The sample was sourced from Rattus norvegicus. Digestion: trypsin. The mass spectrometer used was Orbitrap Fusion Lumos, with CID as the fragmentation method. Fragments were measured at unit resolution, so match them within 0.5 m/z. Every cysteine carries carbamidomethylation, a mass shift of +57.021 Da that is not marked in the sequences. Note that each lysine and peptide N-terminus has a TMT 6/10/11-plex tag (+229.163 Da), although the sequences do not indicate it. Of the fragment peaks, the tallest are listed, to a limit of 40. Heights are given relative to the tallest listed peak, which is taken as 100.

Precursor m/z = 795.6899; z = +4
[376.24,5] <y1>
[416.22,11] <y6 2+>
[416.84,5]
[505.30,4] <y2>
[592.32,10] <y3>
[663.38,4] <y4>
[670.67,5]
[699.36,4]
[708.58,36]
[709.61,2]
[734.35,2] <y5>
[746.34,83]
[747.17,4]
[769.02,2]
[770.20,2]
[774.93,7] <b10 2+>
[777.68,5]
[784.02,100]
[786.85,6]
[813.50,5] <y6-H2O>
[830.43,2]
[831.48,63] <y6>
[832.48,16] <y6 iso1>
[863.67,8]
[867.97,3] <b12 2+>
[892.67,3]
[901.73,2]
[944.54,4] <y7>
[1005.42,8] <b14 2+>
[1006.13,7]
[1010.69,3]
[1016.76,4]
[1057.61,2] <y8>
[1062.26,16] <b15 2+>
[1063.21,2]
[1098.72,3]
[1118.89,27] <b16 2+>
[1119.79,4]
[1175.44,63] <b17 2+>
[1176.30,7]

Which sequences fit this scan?
* AKVYEGSILEADCDILIPAASEK [99%]

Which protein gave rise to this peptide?
Glutamate dehydrogenase 1, mitochondrial (Glud1, P10860), residues 364 to 386.

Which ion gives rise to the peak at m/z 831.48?
m/z: 831.48 | Ion: y6 | Description: the last 6 residues (PAASEK), charge 1+